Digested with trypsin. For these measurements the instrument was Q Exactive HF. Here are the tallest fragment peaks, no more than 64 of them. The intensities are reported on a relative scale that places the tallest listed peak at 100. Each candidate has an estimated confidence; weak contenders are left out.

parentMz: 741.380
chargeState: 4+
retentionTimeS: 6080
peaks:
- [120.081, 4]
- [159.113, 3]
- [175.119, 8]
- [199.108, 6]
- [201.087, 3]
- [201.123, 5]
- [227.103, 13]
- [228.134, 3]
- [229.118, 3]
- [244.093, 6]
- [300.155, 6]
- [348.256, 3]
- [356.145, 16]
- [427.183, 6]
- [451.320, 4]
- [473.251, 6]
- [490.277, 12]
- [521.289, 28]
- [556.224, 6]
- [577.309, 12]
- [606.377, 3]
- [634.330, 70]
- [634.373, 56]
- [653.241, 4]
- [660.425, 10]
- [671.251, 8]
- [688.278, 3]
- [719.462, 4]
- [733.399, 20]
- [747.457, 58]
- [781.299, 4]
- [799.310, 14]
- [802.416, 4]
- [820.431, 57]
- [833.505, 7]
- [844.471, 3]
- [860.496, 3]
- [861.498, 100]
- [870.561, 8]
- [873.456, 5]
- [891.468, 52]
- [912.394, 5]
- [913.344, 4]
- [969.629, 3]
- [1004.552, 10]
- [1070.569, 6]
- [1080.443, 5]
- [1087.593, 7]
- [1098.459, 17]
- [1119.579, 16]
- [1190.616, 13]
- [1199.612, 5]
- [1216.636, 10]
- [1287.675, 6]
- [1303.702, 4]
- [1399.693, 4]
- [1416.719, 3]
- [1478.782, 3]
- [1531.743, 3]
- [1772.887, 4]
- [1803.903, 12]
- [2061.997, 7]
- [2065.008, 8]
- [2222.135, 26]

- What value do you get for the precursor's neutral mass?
  2961.491 Da, i.e. (m/z − 1.00728) × 4.

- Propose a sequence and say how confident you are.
  [+304.2071]-TDLLNPEEAEDQLADIASVGSPFAR - almost certain, 99%

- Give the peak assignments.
  861.498 [b(5)+] | 634.330 [y(6)+] | 747.457 [b(4)+] | 820.431 [y(8)+] | 634.373 [b(3)+] | 891.468 [y(9)+] | 521.289 [b(2)+] | 733.399 [y(7)+] | 1119.579 [y(11)+] | 356.145 [int(PEE)] | 1190.616 [y(12)+] | 227.103 [int(PE)] | 577.309 [y(5)+] | 490.277 [y(4)+] | 1004.552 [y(10)+] | 1216.636 [b(8)+] | 671.251 [int(PEEAED)] | 175.119 [y(1)+] | 1087.593 [b(7)+] | 833.505 [a(5)+] | 473.251 [y(4)-NH3+] | 300.155 [int(LAD)] | 427.183 [int(PEEA)] | 556.224 [int(PEEAE)] | 1287.675 [b(9)+] | 199.108 [int(PE-CO)] | 244.093 [int(DQ)] | 1070.569 [b(7)-NH3+] | 873.456 [y(9)-H2O+] | 201.123 [int(DL-CO)] | 1199.612 [b(8)-NH3+] | 1303.702 [y(13)+] | 719.462 [a(4)+] | 802.416 [y(8)-H2O+] | 120.081 [Imm-F] | 1772.887 [b(13)+] | 1399.693 [b(10)-NH3+] | 228.134 [int(LN)] | 1531.743 [b(11)+] | 229.118 [int(DL)] | 606.377 [a(3)+] | 201.087 [int(EA)] | 844.471 [b(5)-NH3+] | 1416.719 [b(10)+]

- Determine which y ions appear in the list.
  y1, y4, y5, y6, y7, y8, y9, y10, y11, y12 and y13.